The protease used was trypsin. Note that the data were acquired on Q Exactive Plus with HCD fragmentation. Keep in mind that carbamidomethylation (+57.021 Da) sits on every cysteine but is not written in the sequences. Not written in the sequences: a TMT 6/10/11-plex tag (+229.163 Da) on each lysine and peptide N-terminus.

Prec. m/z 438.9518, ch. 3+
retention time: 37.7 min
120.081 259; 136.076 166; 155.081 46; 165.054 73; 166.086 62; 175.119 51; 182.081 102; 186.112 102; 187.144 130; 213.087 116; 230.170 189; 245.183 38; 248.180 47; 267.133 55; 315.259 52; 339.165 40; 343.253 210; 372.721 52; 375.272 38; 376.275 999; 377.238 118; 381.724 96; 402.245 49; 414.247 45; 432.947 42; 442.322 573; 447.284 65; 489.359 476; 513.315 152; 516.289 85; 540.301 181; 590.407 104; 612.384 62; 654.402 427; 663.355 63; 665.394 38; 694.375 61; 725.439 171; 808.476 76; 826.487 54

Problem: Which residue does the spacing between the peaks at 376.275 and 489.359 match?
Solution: The observed gap, 113.084, agrees with the residue mass of leucine or isoleucine (L/I), 113.084.

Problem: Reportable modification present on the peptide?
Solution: Nope.

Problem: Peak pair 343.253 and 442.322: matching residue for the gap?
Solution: The residue mass of valine (V) is 99.068, which matches the gap of 99.069.

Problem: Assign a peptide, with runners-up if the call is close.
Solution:
1. IVPDATLK: 0.99

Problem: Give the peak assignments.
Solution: 376.275: y1, 489.359: y2, 245.183: y2(2+), 590.407: y3, 343.253: b1, 442.322: b2, 654.402: b4, 725.439: b5, 826.487: b6, 808.476: b6-H2O, 315.259: a1, 432.947: precursor-H2O(3+), 213.087: int. PD, 230.170: cleaved tag